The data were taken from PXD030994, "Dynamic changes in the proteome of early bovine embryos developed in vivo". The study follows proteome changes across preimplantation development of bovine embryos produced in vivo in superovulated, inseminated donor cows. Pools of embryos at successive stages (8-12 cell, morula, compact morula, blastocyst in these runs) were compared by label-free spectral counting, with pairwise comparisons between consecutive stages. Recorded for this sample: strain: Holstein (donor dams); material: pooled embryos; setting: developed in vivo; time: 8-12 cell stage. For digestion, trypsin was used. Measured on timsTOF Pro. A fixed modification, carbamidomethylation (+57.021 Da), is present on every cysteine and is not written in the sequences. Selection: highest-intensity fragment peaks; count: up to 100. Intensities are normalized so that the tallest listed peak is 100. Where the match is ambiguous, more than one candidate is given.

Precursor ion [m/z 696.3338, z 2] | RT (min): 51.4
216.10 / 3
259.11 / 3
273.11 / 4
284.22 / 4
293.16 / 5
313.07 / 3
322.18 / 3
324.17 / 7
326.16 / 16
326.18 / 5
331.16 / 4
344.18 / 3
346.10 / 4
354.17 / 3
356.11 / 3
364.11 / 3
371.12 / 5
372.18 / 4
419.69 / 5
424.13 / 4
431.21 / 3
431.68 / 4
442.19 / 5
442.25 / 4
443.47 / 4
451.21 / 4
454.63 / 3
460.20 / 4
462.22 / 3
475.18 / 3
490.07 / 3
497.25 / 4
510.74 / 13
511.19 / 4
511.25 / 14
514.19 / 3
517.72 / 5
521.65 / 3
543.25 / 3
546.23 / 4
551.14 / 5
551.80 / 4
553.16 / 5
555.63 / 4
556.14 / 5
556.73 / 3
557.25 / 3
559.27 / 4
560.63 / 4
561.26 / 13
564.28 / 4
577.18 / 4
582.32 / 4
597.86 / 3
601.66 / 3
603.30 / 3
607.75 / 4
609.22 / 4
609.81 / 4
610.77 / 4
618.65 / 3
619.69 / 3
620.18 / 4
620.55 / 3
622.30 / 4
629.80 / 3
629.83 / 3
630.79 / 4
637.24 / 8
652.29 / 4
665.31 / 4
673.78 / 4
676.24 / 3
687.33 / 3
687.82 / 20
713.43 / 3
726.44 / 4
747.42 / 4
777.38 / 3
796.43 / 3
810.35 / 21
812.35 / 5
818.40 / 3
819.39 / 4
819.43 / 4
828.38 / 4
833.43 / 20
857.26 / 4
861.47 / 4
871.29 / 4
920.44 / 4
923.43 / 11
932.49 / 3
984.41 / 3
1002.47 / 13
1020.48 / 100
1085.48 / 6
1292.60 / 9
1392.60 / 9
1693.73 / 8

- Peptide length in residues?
  12 residues.

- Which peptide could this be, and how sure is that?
  #1 VGNTPLDMNQFR, probability 99%

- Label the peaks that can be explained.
  y2 = 322.18, y4 = 564.28, y6 = 810.35, y7 = 923.43, y7(2+) = 462.22, y8 = 1020.48, y8(2+) = 510.74, y9(2+) = 561.26, y11 = 1292.60, b4 = 372.18, b6 = 582.32, b8 = 828.38, y8-H2O = 1002.47, b4-H2O = 354.17, prec-H2O(2+) = 687.33, prec-NH3(2+) = 687.82, int GNT = 273.11, y8(2+) iso1 = 511.25

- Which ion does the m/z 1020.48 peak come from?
  The signal at m/z 1020.48 corresponds to y8, namely the last 8 residues (PLDMNQFR), charge 1+.

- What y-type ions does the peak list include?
  y2, y4, y6, y7, y8, y9 and y11.

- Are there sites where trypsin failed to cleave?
  None were missed.

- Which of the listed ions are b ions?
  b4, b6 and b8.